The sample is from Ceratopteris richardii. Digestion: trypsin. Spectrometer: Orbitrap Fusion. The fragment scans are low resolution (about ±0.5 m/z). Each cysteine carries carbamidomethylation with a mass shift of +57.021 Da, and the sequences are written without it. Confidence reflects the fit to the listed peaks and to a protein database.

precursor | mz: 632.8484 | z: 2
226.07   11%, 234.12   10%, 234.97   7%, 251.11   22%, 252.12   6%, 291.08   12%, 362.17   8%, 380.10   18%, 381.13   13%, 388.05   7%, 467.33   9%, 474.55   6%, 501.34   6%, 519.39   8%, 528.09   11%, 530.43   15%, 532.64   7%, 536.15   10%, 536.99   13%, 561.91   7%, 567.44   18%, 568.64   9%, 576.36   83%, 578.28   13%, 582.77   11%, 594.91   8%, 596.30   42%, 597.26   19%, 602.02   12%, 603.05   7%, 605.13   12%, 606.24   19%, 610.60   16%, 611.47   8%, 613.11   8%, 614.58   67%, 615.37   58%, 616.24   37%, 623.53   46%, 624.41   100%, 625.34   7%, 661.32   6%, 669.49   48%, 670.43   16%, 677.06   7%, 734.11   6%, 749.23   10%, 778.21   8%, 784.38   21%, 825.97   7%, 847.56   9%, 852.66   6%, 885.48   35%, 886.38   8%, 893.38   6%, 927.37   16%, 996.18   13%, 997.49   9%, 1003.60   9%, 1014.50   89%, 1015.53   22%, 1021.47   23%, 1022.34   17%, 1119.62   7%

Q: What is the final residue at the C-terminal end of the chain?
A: Lysine (K)

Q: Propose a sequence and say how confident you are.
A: LHETDPLSKPK
ID confidence: almost certain

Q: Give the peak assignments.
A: 1014.50 y9 | 576.36 y10^2+ | 669.49 y6 | 623.53 p-H2O^2+ | 596.30 b5 | 885.48 y8 | 1021.47 b9 | 1015.53 y9 iso1 | 251.11 b2 | 784.38 y7 | 597.26 b5 iso1 | 380.10 b3 | 567.44 y10-H2O^2+ | 1022.34 b9 iso1 | 670.43 y6 iso1 | 578.28 b5-H2O | 226.07 y2-H2O | 997.49 y9-NH3 | 362.17 b3-H2O | 886.38 y8 iso1 | 893.38 b8

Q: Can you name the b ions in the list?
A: b2, b3, b5, b8 and b9.

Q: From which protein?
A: Phenylalanine ammonia-lyase (KP509_14G035200, A0A8T2T734), residues 353 to 363 (not unique: other genes encoding it, 2).

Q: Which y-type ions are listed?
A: y6, y7, y8, y9 and y10.